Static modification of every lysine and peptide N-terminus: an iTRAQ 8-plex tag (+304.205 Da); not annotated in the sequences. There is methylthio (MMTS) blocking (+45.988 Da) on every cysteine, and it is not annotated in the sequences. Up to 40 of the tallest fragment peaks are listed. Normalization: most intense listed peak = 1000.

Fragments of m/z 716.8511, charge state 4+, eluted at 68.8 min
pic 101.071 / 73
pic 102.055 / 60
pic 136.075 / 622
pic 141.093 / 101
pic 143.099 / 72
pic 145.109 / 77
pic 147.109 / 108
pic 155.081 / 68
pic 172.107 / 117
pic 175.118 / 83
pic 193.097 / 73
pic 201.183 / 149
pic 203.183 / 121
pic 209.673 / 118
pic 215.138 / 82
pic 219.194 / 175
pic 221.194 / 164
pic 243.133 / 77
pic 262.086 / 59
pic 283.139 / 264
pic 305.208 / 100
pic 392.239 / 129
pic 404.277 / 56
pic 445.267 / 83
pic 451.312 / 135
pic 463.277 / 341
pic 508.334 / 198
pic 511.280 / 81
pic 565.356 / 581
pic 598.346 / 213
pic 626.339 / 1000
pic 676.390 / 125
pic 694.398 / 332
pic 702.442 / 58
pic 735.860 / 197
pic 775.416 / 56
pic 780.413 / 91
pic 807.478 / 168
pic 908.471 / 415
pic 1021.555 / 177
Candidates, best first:
1. SAYPGQITSNM[Oxidation]FCAGYLEGGK [99%]
Modifications: oxidation on M11
Theoretical neutral mass: 2863.3804 Da
Precursor mass error: -1.8 ppm
Intensity explained: 75%
Bonds covered: 11 of 20
Species: Bos taurus
Observed mass: 2863.375 Da
Annotation:
  101.071 imm. Q
  102.055 imm. E
  136.075 imm. Y
  155.081 int PG
  215.138 int IT
  243.133 int LE
  262.086 int NM[Oxidation]
  283.139 int PGQ
  305.208 intact tag
  392.239 b1
  445.267 b2-H2O
  451.312 y1
  463.277 b2
  508.334 y2
  565.356 y3
  598.346 a3
  626.339 b3
  676.390 y4-H2O
  694.398 y4
  780.413 b5
  807.478 y5
  908.471 b6
  1021.555 b7

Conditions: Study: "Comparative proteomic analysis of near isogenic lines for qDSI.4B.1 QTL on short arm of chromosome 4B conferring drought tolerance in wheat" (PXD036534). organism=Triticum aestivum. The sample: strain: near-isogenic line pair qDSI.4B.1-8; material: flag leaf; time: 7 days after anthesis; fraction: 8. Enzymatic digestion was performed using trypsin. The data come from Q Exactive HF.